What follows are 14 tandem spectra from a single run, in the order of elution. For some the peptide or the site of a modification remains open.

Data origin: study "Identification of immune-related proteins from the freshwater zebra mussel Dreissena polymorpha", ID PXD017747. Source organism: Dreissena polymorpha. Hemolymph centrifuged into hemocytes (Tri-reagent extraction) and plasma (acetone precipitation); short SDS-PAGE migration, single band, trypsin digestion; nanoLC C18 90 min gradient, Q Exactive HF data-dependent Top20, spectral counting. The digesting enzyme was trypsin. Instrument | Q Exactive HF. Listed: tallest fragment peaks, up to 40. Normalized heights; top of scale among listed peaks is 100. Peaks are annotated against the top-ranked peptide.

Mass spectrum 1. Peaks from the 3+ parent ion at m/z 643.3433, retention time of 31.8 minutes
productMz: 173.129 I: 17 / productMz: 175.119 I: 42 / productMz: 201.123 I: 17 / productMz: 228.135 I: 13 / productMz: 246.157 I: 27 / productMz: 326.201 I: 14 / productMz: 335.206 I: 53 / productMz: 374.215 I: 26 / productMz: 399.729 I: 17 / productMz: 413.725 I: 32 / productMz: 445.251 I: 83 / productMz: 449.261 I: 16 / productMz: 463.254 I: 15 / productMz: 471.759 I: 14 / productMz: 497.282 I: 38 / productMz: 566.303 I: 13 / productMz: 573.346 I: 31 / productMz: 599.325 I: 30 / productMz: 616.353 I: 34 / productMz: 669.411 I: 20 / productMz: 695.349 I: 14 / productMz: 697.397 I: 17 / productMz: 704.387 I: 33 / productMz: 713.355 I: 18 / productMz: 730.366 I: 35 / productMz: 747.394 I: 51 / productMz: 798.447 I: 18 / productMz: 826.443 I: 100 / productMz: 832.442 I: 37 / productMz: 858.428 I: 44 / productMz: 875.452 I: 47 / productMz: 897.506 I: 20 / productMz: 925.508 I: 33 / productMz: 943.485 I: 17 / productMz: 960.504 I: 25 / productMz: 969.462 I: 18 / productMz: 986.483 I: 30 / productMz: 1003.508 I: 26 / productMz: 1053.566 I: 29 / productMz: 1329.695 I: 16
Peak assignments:
175.12,y1 +R
246.16,y2 +A
374.22,y3 +Q
445.25,y4 +A
616.35,y5 +K[Carbamyl]
747.39,y6 +M
875.45,y7 +Q
1003.51,y8 +Q
497.28,b4
697.40,b6 +SI
826.44,b7 +E
413.73,b7^2+
925.51,b8 +V
463.25,b8^2+
1053.57,b9 +Q
599.33,y5-17
730.37,y6-17
858.43,y7-17
986.48,y8-17
566.30,b5-18
798.45,a7
173.13,int(SI-28)
201.12,int(SI)
228.14,int(VQ)
Proposed peptide: RKPDSIEVQQMK[Carbamyl]AQAR
ID confidence: very likely, 90%
Alternatives: n/a

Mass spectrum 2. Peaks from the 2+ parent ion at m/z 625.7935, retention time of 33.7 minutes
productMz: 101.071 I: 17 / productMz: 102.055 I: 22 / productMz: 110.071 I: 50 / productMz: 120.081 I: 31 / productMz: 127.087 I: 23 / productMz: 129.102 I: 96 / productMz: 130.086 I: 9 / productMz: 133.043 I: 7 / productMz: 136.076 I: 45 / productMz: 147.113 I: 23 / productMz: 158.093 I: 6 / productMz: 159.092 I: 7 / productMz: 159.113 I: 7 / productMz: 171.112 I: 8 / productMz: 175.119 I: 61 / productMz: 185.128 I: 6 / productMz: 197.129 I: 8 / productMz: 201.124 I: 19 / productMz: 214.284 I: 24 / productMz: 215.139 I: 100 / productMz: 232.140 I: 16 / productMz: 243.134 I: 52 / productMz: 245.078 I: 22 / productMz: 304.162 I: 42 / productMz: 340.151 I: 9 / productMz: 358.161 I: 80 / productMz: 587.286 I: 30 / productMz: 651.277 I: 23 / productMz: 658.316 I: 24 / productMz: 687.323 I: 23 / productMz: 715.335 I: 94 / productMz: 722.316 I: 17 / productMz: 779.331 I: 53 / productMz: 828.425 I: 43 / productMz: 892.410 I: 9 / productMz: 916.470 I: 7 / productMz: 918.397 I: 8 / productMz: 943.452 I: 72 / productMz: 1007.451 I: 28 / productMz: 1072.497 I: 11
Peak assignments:
175.12,y1 +R
304.16,y2 +E
651.28,y5 +AM[Oxidation]E
722.32,y6 +A
779.33,y7 +G
1007.45,y9 +DL
243.13,b2 +IE
358.16,b3 +D
158.09,y1-17
658.32,y6-64
715.34,y7-64
828.43,y8-64
943.45,y9-64
1072.50,y10-64
340.15,b3-18
215.14,a2
102.06,immonium E
Proposed peptide: IEDLGAAM[Oxidation]EER isolated at M+1
ID confidence: near certain, 99%
Alternatives: n/a

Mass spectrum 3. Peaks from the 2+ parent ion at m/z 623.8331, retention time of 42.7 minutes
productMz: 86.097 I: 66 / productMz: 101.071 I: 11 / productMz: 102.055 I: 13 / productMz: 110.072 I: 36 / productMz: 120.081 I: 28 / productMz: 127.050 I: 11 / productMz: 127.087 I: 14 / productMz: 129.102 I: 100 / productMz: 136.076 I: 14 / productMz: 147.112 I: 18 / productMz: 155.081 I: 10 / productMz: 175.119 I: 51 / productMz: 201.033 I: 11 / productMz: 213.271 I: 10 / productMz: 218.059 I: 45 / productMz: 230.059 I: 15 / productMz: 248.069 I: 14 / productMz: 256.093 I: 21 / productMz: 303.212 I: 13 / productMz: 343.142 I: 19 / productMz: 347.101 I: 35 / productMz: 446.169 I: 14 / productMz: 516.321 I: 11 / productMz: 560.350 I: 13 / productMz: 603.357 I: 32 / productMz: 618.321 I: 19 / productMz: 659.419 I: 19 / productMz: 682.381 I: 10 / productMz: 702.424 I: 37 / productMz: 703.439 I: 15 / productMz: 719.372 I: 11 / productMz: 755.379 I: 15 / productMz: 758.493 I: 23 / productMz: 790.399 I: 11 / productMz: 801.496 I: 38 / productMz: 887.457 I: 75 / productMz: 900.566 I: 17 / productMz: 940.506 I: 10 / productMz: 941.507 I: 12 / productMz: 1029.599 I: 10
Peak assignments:
175.12,y1 +R
516.32,y4 +GK[Carbamyl]L
603.36,y5 +S
702.42,y6 +V
801.50,y7 +V
900.57,y8 +V
1029.60,y9 +E
218.06,b2 +GC[Carbamidomethyl]
347.10,b3 +E
446.17,b4 +V
86.10,immonium L/I
102.06,immonium E
Proposed peptide: GC[Carbamidomethyl]EVVVSGK[Carbamyl]LR
ID confidence: very likely, 85%
Alternatives: n/a

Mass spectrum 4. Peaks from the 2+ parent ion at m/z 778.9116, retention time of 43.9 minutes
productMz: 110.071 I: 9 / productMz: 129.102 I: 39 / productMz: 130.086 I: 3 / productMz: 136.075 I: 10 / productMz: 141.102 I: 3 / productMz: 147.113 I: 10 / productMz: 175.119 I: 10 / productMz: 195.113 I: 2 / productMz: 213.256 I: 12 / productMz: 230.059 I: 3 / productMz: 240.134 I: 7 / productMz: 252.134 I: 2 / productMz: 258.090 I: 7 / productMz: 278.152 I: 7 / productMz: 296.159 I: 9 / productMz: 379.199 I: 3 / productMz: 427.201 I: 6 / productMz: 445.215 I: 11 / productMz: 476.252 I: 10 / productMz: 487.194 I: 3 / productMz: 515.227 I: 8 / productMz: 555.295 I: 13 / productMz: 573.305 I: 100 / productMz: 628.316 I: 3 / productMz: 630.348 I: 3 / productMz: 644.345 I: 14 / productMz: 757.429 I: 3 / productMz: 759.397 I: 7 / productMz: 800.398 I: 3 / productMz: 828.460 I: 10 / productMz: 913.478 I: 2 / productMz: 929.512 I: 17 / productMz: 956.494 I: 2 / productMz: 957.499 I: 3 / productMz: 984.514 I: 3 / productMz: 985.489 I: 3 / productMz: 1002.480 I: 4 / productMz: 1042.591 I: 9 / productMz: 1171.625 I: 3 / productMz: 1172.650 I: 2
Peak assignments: no assignments
Proposed peptide: unknown

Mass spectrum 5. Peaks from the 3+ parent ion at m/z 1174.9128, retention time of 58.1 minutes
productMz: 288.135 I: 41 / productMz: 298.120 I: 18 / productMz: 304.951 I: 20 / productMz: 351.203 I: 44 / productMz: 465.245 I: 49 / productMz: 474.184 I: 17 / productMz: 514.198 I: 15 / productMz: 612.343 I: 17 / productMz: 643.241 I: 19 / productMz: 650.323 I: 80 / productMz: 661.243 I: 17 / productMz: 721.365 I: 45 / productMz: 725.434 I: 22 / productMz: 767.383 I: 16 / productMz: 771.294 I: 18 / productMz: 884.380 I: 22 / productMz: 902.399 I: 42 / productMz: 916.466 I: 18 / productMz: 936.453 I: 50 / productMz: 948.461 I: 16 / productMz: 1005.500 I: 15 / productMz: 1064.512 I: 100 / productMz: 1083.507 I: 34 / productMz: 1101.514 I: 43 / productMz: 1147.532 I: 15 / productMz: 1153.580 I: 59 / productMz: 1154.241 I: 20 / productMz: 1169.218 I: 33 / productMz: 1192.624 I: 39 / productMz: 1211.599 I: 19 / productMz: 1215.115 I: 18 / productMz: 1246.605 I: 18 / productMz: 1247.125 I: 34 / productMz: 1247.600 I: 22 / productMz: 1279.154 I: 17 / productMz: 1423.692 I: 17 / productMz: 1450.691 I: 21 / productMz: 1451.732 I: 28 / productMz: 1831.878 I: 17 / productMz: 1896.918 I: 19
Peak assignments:
351.20,y3 +FGK
465.25,y4 +N
650.32,y6 +GQ
721.37,y7 +A
936.45,y9 +SQ
1064.51,y11 +GA
1192.62,y12 +K
1450.69,y15 +GSN
948.46,y19^2+
1246.61,y25^2+
661.24,b5
902.40,b7 +QL
1101.51,b9 +KA
298.12,b2-18
514.20,b4-18
643.24,b5-18
771.29,b6-18
884.38,b7-18
1083.51,b9-18
288.14,a2
474.18,int(TDEQ)
Proposed peptide: EWTDEQLKAGQNIIGLQM[Oxidation]GSNKGASQAGQNFGK isolated at M+1
ID confidence: likely, 70%
Alternatives: EWTDEQLKAGQN[Deamidated]IIGLQM[Oxidation]GSNKGASQAGQNFGK (long shot, 15%)
The extra dalton could be deamidation or an isotope peak.

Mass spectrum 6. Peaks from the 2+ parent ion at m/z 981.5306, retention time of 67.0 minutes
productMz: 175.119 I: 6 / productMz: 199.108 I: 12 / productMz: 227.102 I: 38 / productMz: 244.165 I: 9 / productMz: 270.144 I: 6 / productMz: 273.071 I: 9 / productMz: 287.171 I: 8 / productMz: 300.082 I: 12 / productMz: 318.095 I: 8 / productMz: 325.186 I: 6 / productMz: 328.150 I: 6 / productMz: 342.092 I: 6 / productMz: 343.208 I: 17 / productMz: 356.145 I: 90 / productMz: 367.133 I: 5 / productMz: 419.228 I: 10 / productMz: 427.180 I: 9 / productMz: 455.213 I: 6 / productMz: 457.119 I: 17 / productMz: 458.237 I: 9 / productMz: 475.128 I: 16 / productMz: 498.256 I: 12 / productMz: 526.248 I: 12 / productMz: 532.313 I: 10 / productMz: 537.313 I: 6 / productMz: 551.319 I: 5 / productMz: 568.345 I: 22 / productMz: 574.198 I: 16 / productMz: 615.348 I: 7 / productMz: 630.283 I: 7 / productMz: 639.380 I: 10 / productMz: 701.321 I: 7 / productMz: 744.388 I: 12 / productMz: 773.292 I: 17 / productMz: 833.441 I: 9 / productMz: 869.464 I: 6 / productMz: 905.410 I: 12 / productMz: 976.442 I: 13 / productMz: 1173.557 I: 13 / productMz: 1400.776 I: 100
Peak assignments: no assignments
Proposed peptide: unassigned

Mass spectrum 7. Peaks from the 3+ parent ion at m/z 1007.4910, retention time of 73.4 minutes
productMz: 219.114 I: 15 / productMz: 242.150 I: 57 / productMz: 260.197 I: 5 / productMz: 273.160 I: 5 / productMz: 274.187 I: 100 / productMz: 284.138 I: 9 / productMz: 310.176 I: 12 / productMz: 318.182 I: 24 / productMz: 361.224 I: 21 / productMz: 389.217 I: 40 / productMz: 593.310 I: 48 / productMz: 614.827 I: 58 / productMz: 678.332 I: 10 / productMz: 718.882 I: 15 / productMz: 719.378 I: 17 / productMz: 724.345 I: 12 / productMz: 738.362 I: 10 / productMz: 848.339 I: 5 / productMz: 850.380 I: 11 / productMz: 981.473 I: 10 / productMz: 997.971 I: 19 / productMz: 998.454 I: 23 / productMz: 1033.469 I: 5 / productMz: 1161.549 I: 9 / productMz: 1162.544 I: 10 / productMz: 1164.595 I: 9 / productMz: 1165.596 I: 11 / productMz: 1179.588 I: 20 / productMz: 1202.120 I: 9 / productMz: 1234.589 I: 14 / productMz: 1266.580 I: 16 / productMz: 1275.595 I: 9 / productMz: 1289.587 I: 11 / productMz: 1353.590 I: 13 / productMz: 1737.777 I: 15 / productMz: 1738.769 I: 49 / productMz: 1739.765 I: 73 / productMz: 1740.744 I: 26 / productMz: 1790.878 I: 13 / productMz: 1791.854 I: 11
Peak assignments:
310.18,y2 +YK
593.31,y4 +PW
724.35,y5 +M
981.47,y7 +EK
1179.59,y9 +PT
1266.58,y21^2+
242.15,b3 +AVA
389.22,b4 +F
1165.60,b11
1162.54,y9-17
1234.59,y21-64^2+
361.22,a4
318.18,int(VAF)
678.33,int(PISGWH)
Proposed peptide: AVAFVPISGWHGDNM[Oxidation]IEPTEKMPWYK isolated at M+1
ID confidence: likely, 80%
Alternatives: AVAFVPISGW[Oxidation]HGDNMIEPTEKMPWYK isolated at M+1 (long shot, 5%)
Too few site-determining ions to place the modification firmly.

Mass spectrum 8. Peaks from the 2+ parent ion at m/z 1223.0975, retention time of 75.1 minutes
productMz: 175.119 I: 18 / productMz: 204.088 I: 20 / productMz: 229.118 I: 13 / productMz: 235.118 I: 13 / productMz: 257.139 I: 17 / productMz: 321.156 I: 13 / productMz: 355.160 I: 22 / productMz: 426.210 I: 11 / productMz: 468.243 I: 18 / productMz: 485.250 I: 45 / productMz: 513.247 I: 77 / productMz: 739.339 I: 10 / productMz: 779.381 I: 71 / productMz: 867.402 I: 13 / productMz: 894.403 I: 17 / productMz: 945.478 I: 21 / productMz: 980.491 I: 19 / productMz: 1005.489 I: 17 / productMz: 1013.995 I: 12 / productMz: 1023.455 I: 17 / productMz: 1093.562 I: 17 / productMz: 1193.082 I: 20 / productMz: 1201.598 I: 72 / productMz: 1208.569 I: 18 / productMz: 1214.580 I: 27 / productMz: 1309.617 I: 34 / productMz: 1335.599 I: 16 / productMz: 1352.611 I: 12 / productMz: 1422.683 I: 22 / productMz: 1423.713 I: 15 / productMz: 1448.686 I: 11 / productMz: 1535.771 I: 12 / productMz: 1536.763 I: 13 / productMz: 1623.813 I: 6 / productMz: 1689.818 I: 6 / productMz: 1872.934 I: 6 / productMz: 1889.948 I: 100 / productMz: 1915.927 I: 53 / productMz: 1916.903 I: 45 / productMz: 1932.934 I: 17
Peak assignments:
175.12,y1 +R
779.38,y7
894.40,y8 +D
1023.46,y9 +E
1352.61,y12 +TGK[Carbamyl]
1932.93,y17
229.12,b2 +DL
513.25,b4 +FH
739.34,b6 +PE
867.40,b7 +Q
980.49,b8 +L
1093.56,b9 +I
1335.60,y12-17
1448.69,y13-17
1689.82,y15-17
1915.93,y17-17
485.25,a4
1214.58,p-17^2+
235.12,int(HP)
355.16,int(PEQ)
468.24,int(PEQL)
Proposed peptide: DLFHPEQLITGK[Carbamyl]EDAANNYAR
ID confidence: likely, 65%
Alternatives: n/a

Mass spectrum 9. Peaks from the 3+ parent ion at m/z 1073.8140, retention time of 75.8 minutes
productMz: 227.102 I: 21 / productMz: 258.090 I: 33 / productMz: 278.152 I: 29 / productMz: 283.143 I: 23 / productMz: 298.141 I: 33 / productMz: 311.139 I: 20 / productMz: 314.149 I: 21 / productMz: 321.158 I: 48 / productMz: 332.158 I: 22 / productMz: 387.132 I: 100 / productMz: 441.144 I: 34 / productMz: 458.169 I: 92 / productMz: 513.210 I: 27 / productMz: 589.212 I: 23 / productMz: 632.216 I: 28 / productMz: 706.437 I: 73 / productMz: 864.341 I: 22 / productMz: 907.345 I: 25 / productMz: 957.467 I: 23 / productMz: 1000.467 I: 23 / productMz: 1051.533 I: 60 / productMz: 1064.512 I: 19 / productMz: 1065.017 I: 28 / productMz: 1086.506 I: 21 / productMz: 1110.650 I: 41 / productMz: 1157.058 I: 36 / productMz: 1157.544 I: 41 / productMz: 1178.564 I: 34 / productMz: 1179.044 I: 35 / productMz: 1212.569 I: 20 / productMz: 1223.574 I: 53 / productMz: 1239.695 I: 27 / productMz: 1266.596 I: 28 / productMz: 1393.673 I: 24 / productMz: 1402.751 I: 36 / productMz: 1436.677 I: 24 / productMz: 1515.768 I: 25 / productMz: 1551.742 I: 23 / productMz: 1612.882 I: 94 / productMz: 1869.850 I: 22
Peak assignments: no assignments
Proposed peptide: no peptide assigned

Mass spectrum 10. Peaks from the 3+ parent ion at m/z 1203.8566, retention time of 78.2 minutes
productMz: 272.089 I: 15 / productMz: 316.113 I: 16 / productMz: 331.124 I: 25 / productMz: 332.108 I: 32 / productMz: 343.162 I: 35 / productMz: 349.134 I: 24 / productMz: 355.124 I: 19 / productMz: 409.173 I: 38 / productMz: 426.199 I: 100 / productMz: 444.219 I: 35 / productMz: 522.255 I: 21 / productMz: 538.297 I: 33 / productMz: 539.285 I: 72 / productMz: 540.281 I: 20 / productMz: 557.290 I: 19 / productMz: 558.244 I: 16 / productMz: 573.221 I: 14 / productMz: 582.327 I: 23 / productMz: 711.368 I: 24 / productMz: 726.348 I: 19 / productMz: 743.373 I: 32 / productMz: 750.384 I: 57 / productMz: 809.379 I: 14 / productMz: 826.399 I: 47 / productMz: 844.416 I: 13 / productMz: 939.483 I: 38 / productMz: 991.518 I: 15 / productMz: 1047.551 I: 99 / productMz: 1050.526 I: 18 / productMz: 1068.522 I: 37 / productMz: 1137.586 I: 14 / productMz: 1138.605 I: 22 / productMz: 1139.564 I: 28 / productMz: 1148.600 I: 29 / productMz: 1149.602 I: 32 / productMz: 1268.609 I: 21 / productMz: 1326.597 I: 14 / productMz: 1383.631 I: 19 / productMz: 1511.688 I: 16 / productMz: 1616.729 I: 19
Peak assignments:
349.13,y3 +DQS
1616.73,y14
343.16,b3 +DNL
557.29,b5 +TL
743.37,b6 +W
844.42,b7 +T
331.12,y3-18
332.11,y3-17
426.20,b4-18
539.29,b5-18
726.35,b6-17
826.40,b7-18
316.11,int(DAE)
582.33,int(PKEQV)
711.37,int(PKEQVE)
Proposed peptide: DNLTLWTSDMAQDGDAEQPKEQVEDIEAEDQS isolated at M+2
ID confidence: toss-up, 55%
Alternatives: n/a

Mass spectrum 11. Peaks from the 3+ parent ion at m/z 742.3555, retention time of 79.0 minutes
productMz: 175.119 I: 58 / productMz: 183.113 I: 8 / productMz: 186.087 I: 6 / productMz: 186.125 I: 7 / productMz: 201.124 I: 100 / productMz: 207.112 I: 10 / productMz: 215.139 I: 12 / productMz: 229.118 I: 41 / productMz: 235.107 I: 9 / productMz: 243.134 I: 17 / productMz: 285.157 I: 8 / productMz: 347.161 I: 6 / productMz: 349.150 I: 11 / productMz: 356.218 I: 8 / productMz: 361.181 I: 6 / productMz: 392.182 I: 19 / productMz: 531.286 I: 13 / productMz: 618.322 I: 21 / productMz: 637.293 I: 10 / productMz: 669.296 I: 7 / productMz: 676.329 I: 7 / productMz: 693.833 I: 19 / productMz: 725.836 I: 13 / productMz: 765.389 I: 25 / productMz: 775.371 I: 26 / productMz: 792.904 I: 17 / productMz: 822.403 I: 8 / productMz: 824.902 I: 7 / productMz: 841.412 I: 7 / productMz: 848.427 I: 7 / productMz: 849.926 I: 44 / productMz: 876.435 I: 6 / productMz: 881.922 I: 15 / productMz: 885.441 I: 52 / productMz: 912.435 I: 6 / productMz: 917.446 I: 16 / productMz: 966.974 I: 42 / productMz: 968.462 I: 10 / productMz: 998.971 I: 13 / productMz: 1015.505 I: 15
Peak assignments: no assignments
Proposed peptide: unknown

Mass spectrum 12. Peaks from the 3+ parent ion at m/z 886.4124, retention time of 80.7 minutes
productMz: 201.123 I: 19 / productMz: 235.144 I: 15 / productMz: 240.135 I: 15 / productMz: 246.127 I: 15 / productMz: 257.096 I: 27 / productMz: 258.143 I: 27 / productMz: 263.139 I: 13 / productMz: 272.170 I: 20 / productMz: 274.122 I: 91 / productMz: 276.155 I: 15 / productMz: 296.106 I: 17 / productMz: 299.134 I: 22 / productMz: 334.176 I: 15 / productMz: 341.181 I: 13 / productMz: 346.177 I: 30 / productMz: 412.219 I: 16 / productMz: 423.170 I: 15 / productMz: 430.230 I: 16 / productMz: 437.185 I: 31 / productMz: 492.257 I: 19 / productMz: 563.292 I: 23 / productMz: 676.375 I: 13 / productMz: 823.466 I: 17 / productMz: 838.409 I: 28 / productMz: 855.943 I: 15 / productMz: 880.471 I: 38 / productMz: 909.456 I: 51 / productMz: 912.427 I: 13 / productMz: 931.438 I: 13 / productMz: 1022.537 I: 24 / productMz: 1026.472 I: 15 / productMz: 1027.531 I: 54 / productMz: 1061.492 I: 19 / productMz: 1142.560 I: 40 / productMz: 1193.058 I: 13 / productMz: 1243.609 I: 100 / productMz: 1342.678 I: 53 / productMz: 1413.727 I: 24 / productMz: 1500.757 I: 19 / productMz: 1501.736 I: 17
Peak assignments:
276.16,y2 +EK
838.41,y8
909.46,y9 +A
1022.54,y10 +I
1061.49,y19^2+
274.12,b2 +LC[Carbamidomethyl]
437.19,b3 +Y
258.14,y2-18
246.13,a2
334.18,int(YVA)
423.17,int(C[Carbamidomethyl]YV)
Proposed peptide: LC[Carbamidomethyl]YVALDFDQEMQIASTSSSLEK + a sodium ion in place of a proton (+21.982 Da) (site open)
ID confidence: toss-up, 40%
Alternatives: n/a

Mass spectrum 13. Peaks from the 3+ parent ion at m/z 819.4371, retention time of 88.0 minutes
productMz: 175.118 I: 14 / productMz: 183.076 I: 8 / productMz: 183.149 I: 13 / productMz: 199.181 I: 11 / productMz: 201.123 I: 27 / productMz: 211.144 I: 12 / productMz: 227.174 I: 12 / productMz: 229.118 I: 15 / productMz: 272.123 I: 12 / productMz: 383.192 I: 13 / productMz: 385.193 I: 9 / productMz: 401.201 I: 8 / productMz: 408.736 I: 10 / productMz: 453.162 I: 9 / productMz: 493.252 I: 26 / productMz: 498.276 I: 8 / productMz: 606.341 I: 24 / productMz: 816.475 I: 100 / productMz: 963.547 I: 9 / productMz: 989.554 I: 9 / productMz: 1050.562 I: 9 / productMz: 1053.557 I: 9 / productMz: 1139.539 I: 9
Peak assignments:
175.12,y1 +R
493.25,y4 +FNG
606.34,y5 +I
816.48,y7 +PL
408.74,y7^2+
963.55,y8 +F
1050.56,y9 +S
201.12,b2 +IS
498.28,b5-18
183.15,int(PL-28)
199.18,int(LI-28)
211.14,int(PL)
227.17,int(LI)
Proposed peptide: ISFPAIQAAPSFSSSFPLIFNGR isolated at M+2
ID confidence: very likely, 90%
Alternatives: n/a

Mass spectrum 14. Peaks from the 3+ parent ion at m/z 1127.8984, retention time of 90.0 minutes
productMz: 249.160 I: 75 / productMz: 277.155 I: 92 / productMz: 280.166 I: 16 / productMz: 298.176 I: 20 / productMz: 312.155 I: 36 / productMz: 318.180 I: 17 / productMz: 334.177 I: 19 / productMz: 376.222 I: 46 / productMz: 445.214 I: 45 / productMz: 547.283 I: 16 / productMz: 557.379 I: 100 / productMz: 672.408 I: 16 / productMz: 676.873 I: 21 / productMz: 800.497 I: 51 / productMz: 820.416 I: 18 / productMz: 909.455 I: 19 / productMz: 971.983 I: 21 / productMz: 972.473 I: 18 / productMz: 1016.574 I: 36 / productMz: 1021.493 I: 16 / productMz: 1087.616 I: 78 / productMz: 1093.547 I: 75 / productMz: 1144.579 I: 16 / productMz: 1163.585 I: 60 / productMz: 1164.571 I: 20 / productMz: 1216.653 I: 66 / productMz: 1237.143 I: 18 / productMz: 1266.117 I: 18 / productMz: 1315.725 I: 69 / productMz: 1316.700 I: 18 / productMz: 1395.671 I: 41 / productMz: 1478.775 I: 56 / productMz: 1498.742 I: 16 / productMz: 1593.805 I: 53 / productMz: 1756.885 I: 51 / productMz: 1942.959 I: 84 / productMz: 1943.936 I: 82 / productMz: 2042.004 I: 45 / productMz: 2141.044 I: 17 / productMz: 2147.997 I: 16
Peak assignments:
557.38,y5
672.41,y6 +D
800.50,y7 +K
1016.57,y9 +TD
1087.62,y10 +A
1216.65,y11 +E
1315.73,y12 +V
1478.78,y13 +Y
1593.81,y14 +D
1756.89,y15 +Y
1942.96,y17 +GE
971.98,y17^2+
2042.00,y18 +V
1021.49,y18^2+
2141.04,y19 +V
1144.58,y20^2+ +F
298.18,b3 +SPI
445.21,b4 +M[Oxidation]
909.46,b8
1093.55,b10 +LA
280.17,b3-18
249.16,int(YL-28)
277.16,int(YL)
318.18,int(AFV)
Proposed peptide: SPIM[Oxidation]STYLLAFVVGEYDYVEATDKDGVLIR isolated at M+1
ID confidence: very likely, 90%
Alternatives: n/a